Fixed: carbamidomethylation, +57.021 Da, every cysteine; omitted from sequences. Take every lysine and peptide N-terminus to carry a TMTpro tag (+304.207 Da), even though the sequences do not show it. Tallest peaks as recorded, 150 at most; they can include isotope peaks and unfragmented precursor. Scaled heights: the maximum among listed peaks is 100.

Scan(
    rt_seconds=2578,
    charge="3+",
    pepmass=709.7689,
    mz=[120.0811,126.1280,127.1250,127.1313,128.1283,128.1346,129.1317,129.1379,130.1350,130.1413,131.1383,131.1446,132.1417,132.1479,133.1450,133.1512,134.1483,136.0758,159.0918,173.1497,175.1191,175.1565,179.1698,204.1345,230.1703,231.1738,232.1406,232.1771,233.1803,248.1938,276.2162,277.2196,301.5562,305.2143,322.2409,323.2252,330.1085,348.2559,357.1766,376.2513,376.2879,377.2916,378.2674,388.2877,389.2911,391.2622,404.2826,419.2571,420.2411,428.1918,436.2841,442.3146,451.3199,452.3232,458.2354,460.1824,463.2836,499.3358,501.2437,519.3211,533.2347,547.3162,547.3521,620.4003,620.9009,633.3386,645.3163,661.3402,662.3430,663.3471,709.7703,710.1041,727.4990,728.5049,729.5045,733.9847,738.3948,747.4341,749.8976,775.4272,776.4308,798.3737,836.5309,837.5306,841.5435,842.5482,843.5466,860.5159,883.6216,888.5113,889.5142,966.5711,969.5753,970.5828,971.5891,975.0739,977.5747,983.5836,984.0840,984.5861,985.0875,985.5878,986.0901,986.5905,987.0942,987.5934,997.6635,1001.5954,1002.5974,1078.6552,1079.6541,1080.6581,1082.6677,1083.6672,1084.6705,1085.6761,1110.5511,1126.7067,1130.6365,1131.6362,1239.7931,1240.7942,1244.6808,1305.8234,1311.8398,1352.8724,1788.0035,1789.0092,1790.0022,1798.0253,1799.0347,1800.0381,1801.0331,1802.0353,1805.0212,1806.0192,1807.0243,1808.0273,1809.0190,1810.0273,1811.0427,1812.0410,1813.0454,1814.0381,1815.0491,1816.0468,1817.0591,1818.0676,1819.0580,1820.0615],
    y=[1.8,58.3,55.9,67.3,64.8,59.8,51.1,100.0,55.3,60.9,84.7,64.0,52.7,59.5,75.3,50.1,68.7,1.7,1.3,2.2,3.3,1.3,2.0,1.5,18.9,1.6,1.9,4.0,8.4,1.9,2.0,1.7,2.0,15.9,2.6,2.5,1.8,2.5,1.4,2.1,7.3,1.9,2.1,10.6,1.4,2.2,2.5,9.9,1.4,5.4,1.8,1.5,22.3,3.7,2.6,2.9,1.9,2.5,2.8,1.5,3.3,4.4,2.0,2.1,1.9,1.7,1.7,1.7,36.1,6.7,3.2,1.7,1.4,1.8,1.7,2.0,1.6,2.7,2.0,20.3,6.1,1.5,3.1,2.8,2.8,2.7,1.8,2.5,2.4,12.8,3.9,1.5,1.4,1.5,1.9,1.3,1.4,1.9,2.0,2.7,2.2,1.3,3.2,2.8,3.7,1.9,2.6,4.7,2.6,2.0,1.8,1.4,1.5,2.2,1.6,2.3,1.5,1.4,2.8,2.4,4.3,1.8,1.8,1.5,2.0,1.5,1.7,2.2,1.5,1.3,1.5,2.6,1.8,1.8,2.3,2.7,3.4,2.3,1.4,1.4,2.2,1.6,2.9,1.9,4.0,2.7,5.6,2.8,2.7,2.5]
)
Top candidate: NQDLILENKK
Reliability: almost certain
PTMs: only the fixed ones
Monoisotopic mass: 2126.2881 Da
Error: -1.5 ppm
Share of listed intensity explained: 83%
Backbone bonds with an ion: 9 of 9
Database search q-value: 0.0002
Precursor neutral mass: 2126.285 Da
Order not fixed by the main ion series: none
Fragment annotation:
126.1280 → tag reporter
127.1250 → tag reporter
127.1313 → tag reporter
128.1283 → tag reporter
128.1346 → tag reporter
129.1317 → tag reporter
129.1379 → tag reporter
130.1350 → tag reporter
130.1413 → tag reporter
131.1383 → tag reporter
131.1446 → tag reporter
132.1417 → tag reporter
132.1479 → tag reporter
133.1450 → tag reporter
133.1512 → tag reporter
134.1483 → tag reporter
305.2143 → cleaved tag
357.1766 → int(QDL)
391.2622 → a1
419.2571 → b1
442.3146 → y2++
451.3199 → y1
452.3232 → y1 isotope
499.3358 → y3++
519.3211 → a2
547.3162 → b2
547.3521 → int(NK)
620.4003 → y5++
620.9009 → y5++ isotope
645.3163 → b3-NH3
662.3430 → b3
663.3471 → b3 isotope
709.7703 → precursor+++
710.1041 → precursor+++ isotope
747.4341 → a4
775.4272 → b4
776.4308 → b4 isotope
860.5159 → a5
883.6216 → y2
888.5113 → b5
889.5142 → b5 isotope
983.5836 → b6-H2O
997.6635 → y3
1001.5954 → b6
1002.5974 → b6 isotope
1126.7067 → y4
1130.6365 → b7
1131.6362 → b7 isotope
1239.7931 → y5
1240.7942 → y5 isotope
1244.6808 → b8
1352.8724 → y6

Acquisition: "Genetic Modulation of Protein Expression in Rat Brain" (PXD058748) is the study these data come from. The specimen is from Rattus norvegicus. Sample conditions: material: whole brain. Proteins were digested with trypsin. Fragment spectra were generated by HCD and measured on Orbitrap Fusion.